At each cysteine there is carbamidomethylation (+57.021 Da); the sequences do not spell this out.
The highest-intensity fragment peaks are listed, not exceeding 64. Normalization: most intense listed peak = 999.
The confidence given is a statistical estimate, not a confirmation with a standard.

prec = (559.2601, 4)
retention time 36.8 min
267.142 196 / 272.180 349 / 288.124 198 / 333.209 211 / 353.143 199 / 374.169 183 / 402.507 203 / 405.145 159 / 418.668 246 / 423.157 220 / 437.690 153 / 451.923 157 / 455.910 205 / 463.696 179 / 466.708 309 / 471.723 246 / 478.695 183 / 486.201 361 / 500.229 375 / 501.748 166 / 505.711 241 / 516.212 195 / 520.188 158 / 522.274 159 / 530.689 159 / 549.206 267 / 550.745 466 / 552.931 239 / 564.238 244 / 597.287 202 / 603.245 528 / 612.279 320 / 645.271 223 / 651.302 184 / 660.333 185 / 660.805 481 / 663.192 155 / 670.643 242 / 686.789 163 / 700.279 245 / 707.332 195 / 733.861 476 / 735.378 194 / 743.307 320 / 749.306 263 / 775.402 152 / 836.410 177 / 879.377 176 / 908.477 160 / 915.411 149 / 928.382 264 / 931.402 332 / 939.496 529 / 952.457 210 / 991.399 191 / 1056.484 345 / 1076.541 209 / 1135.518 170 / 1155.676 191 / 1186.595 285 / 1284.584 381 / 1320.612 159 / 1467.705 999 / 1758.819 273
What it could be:
- TSSGSGSGFFDQHFSQPFSVK [90%]
Cleavages seen: 5 of 20
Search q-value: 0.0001
Measured neutral mass: 2233.011 Da
Order taken from the database: T1-F9, D11-Q12, F14-F18, S19-K21
Interpreted peaks: 333.209 [y3], 603.245 [b8-H2O], 660.333 [y11^2], 733.861 [y12^2], 775.402 [y7-NH3], 939.496 [y8], 1076.541 [y9], 1186.595 [y10-H2O]

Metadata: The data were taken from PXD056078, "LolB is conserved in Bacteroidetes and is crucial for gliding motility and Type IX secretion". Organism of origin: Flavobacterium johnsoniae. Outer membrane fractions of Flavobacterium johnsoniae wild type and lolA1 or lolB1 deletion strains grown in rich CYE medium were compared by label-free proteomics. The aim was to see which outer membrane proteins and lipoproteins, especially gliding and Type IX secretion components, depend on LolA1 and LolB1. Digestion protease: trypsin. Instrument | timsTOF Pro.